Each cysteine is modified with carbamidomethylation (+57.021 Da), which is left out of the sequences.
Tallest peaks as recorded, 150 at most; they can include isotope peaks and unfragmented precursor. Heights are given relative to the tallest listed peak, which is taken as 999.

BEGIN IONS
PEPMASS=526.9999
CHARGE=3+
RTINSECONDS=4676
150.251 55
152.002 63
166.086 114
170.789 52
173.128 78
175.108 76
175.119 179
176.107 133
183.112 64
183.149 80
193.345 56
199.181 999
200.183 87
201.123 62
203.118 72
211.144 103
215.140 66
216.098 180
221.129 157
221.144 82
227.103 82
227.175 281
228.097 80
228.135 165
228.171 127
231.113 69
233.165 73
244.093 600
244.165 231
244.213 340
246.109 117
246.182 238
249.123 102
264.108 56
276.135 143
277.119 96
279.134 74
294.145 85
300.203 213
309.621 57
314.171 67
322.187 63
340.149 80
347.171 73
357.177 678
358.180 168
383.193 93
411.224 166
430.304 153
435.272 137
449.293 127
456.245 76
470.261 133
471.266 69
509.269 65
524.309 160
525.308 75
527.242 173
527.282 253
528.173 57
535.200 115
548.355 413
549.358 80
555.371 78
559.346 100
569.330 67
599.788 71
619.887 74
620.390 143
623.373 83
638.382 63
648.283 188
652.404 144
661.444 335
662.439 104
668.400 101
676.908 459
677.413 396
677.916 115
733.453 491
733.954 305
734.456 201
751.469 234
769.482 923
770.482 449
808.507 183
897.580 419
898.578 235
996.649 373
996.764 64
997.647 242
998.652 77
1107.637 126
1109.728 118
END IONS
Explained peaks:
199.181	a2
200.183	a2 isotope
227.175	b2
228.171	y2-18
246.182	y2
314.171	int(LEA)
357.177	int(LNE)
358.180	int(LNE) isotope
411.224	int(PLEA)
430.304	y4
449.293	y8(2+)
456.245	int(NEIV)
470.261	b4
471.266	b4 isotope
524.309	int(PLEAL)
525.308	int(PLEAL) isotope
555.371	y10(2+)
559.346	y5
619.887	y11(2+)
623.373	int(PLEALV)
668.400	y12-17(2+)
676.908	y12(2+)
677.413	y12(2+) isotope
677.916	y12(2+) 2nd isotope
733.453	y13(2+)
733.954	y13(2+) isotope
734.456	y13(2+) 2nd isotope
751.469	y7-18
769.482	y7
770.482	y7 isotope
897.580	y8
898.578	y8 isotope
996.649	y9
997.647	y9 isotope
998.652	y9 2nd isotope
1109.728	y10
Top hit: ILNEIVKPLEALVK 99%
Modifications: none
Chemical formula: C74H131N17O20
Intensity explained: 55%
Bond coverage: 10 of 13
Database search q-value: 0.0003
Taxon: Entamoeba histolytica

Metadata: The sample comes from Entamoeba histolytica HM-1:IMSS. Conditions of this sample: strain: HM-1:IMSS; material: trophozoites; genotype: empty vector (pEhEx-HA mock); treatment: DSP crosslinking; medium: BIS medium; extract: anti-HA co-immunoprecipitation eluate. The proteins underwent trypsin digestion. Instrument = Orbitrap Fusion Lumos.